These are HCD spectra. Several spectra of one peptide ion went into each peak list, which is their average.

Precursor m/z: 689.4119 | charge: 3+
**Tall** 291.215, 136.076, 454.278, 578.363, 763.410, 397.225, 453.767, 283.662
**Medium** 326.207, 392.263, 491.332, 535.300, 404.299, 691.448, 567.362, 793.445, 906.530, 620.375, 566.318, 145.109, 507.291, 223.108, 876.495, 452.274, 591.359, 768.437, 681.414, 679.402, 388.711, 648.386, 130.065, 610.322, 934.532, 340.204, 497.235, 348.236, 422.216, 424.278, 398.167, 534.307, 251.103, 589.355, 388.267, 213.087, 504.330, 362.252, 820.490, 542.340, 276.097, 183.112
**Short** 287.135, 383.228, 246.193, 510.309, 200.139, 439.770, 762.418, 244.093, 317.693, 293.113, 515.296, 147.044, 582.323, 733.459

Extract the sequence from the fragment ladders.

The 3+ precursor ion, m/z 689.4119, has neutral mass 2065.214 Da.

y series read C-terminus first; origin at water plus a proton (19.018):
y1 291.215: +272.197 = K(+144.10)
y2 404.299: +113.084 = L/I
y3 491.332: +87.033 = S
y4 578.363: +87.031 = S
y5 691.448: +113.085 = L/I
y6 820.490: +129.042 = E
y7 934.532: +114.042 = N
MH+ - last y ion: 1131.69 = unidentified residues

From the N-terminus, the b series, with one proton (1.007) as its origin:
b ion 452.274: +451.267 = unidentified residues
b ion 566.318: +114.044 = N
b ion 679.402: +113.084 = L/I
b ion 793.445: +114.043 = N
b ion 906.530: +113.085 = L/I

Joining the ladders at b 906.530 and y 934.532: 226.17 = perhaps L/I + L/I

Partial sequence: [451.267 Da]NLNL[226.17 Da]NELSSLK[iTRAQ4plex]. Any L could be I.

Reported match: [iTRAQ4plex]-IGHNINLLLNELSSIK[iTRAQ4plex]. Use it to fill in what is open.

[iTRAQ4plex]-IGH weighs 451.267, for the gap of 451.267.
LL weighs 226.168, for the gap of 226.17.
Calculated mass 2065.214 Da; observed 2065.214 Da.

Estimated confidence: 99%
Interpreted peaks: intact tag at 145.109, int(NE) at 244.093, b4++ at 283.662, y1 at 291.215, b5++ at 340.204, b6-NH3++ at 388.711, b6++ at 397.225, y2 at 404.299, int(GHNI) at 422.216, a3 at 424.278, b3 at 452.274, b7++ at 453.767, y3 at 491.332, b8++ at 510.309, b4 at 566.318, y4 at 578.363, b5 at 679.402, y5 at 691.448, b6 at 793.445, y6 at 820.490, b7 at 906.530, y7 at 934.532